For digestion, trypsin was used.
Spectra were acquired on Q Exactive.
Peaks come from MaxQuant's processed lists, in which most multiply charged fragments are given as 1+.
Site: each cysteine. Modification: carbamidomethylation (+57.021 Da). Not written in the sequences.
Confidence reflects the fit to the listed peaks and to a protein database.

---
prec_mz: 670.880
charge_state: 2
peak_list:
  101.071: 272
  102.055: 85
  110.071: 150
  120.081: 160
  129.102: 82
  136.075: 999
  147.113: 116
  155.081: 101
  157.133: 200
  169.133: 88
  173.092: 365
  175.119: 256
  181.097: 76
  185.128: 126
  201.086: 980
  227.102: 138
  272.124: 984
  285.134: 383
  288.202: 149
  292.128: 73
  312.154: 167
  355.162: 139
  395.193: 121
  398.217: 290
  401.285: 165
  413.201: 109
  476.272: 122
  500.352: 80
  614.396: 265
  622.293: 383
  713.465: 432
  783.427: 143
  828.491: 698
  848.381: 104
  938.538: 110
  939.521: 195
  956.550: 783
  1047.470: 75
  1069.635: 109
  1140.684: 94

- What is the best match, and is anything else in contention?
  AEALQDVNVIIR
Match confidence: 0.99

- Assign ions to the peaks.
  y1 = 175.119 | y2 = 288.202 | y3 = 401.285 | y4 = 500.352 | y5 = 614.396 | y6 = 713.465 | y7 = 828.491 | y8 = 956.550 | y9 = 1069.635 | b2 = 201.086 | b3 = 272.124 | y8-H2O = 938.538 | y8-NH3 = 939.521 | a2 = 173.092 | AL-CO internal = 157.133 | AL internal = 185.128 | Q immonium = 101.071 | E immonium = 102.055

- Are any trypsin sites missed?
  None.